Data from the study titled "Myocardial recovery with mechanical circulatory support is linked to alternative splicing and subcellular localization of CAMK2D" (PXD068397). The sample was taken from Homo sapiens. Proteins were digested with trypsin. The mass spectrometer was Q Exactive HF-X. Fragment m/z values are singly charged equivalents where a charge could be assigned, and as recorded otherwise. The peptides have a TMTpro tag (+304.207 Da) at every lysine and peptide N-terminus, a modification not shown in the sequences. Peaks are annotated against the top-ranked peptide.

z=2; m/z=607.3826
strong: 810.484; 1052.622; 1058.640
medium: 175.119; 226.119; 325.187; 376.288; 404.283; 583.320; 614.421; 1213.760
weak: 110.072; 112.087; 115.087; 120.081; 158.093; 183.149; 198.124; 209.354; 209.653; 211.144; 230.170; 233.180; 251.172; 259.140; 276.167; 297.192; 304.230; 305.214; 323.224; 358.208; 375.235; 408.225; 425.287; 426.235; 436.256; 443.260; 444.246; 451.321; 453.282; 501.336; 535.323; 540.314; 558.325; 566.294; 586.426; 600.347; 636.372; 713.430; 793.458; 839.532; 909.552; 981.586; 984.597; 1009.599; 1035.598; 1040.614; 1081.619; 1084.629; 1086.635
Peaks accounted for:
- y1, 175.119
- y2, 276.167
- y3, 375.235
- y5, 600.347
- y6, 713.430
- y7, 810.484
- b1, 404.283
- b2, 501.336
- b3, 614.421
- b5, 839.532
- y1-NH3, 158.093
- y2-NH3, 259.140
- y3-NH3, 358.208
- y5-NH3, 583.320
- y7-NH3, 793.458
- a1, 376.288
- a3, 586.426
- parent, 1213.760
- internal PQV, 325.187
- internal PQVT, 426.235
- internal PIPQ, 436.256
- internal PIPQV, 535.323
- internal PIPQVT, 636.372
- Imm-R-NH3, 112.087
- cleaved tag, 305.214
Proposed peptides:
1. VPIPQVTR (0.99)
Molecular formula: C49[13C]7H97N13[15N]2O14; Theoretical neutral mass: 1212.7515 Da; Matched intensity: 49%; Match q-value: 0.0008; From protein: Ribosome-recycling factor, mitochondrial (MRRF, Q96E11); Organism: Homo sapiens